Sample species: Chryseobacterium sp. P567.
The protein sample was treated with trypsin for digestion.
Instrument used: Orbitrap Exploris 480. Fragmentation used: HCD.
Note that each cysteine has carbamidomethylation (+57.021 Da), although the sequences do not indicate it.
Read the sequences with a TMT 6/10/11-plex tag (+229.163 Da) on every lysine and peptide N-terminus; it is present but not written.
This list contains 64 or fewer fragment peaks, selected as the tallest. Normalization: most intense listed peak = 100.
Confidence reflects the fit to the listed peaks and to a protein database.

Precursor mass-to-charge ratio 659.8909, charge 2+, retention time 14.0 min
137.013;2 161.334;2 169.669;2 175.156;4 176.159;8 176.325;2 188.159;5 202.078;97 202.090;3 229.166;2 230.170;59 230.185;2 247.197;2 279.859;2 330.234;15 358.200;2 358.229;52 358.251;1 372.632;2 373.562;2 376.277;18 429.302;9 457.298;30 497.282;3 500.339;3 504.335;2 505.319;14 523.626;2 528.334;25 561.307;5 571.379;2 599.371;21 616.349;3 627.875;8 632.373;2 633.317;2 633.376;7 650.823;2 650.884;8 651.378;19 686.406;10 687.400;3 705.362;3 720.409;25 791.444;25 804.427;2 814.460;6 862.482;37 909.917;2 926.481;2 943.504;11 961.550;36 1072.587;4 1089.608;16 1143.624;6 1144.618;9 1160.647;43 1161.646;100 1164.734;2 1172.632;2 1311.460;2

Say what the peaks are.
376.28 = y(1) +K; 505.32 = y(2) +E; 633.38 = y(3) +Q; 720.41 = y(4) +S; 791.44 = y(5) +A; 862.48 = y(6) +A; 961.55 = y(7) +V; 358.23 = b(1) +Q; 457.30 = b(2) +V; 528.33 = b(3) +A; 599.37 = b(4) +A; 686.41 = b(5) +S; 814.46 = b(6) +Q; 943.50 = b(7) +E; 616.35 = y(3)-NH3; 926.48 = b(7)-NH3; 330.23 = a(1); 429.30 = a(2); 500.34 = a(3); 571.38 = a(4); 650.88 = prec-H2O 2+; 651.38 = prec-NH3 2+; 230.17 = intact tag

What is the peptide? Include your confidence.
- QVAASQEK [very strong]

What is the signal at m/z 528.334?
Ion: b(3). m/z: 528.334. Corresponds to the first 3 residues (QVA), charge 1+.